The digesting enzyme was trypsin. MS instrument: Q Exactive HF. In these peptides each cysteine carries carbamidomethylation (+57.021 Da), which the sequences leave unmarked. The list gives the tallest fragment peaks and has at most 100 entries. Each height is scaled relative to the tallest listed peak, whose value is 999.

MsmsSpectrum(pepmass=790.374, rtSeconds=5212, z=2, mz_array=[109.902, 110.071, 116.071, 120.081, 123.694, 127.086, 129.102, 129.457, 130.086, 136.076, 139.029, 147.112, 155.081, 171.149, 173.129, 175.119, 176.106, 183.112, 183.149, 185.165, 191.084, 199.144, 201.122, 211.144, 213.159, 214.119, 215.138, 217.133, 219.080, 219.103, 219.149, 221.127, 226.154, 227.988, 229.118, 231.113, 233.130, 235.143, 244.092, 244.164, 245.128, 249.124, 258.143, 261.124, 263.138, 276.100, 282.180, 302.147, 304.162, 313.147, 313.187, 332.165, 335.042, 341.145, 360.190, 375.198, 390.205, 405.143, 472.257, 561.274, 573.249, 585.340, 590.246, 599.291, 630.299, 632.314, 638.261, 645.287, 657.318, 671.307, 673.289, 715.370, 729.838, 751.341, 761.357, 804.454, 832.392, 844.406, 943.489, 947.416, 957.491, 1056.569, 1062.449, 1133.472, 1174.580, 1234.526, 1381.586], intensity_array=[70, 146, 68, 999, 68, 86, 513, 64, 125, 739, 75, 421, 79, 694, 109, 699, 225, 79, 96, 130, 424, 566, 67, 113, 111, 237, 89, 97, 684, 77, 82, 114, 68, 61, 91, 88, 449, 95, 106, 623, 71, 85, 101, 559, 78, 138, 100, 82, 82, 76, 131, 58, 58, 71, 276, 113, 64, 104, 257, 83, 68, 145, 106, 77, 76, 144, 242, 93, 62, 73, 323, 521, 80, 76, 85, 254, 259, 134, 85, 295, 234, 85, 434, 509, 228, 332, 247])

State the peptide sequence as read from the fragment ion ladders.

Precursor record: m/z 790.374 | charge 2+ | neutral mass 1578.733 Da.

y series read C-terminus first; origin at water plus a proton (19.018):
y1 175.119: +156.101 = R
y2 304.162: +129.043 = E
y3 375.198: +71.036 = A
y4 561.274: +186.076 = W
y5 632.314: +71.040 = A
y6 761.357: +129.043 = E
y7 832.392: +71.035 = A
y8 947.416: +115.024 = D
y9 1062.449: +115.033 = D
y10 1133.472: +71.023 = A
y11 1234.526: +101.054 = T
y12 1381.586: +147.060 = F
From the last y ion up to MH+: 198.15 = maybe V + V

The steps fix [198.15 Da]FTADDAEAWAER, where a mass stands for residues that they leave open.

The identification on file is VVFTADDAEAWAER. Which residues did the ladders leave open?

198.15 Da is VV, whose residues add up to 198.137.
Calculated mass 1578.731 Da; observed 1578.733 Da.

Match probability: 99%
Fragment ions: imm(F) 120.081, a2 171.149, y1 175.119, b2 199.144, y2 304.162, y3 375.198, y4 561.274, y5 632.314, y6 761.357, y7 832.392, y8 947.416, y9 1062.449, y10 1133.472, y11 1234.526, y12 1381.586